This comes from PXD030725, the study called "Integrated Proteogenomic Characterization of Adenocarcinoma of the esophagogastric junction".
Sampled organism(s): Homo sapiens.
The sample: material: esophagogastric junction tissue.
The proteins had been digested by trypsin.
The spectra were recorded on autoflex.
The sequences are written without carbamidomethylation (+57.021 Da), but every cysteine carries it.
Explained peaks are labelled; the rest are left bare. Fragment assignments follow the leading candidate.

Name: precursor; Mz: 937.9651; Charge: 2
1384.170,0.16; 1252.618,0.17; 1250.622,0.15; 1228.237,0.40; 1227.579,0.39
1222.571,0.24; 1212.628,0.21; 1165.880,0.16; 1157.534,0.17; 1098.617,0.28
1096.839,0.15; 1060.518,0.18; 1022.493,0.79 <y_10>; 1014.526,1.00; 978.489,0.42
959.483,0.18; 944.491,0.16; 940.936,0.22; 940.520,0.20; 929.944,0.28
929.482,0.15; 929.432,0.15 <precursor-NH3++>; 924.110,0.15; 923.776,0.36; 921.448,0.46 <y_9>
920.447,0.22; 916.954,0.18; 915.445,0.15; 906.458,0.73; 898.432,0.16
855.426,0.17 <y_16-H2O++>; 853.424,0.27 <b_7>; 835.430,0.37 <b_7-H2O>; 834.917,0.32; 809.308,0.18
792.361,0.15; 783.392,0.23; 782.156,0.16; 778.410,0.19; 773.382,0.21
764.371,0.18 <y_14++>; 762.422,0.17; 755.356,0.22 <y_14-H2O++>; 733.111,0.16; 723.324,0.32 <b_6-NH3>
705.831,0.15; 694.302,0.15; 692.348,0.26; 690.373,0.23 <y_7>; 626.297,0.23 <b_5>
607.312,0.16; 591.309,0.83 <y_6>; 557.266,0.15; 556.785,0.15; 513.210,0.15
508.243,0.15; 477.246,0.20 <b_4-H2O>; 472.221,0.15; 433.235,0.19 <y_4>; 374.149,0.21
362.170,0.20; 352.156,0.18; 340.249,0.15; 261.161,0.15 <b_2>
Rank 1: FLSFMNLTCAVGTTGQK
Conf.: very high, 99%
Lower-ranked matches: nothing close
Modifications: only the fixed ones | Formula: C82H131N21O25S2 | Calculated mass: 1873.9066 Da | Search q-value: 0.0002 | Measured neutral mass: 1873.916 Da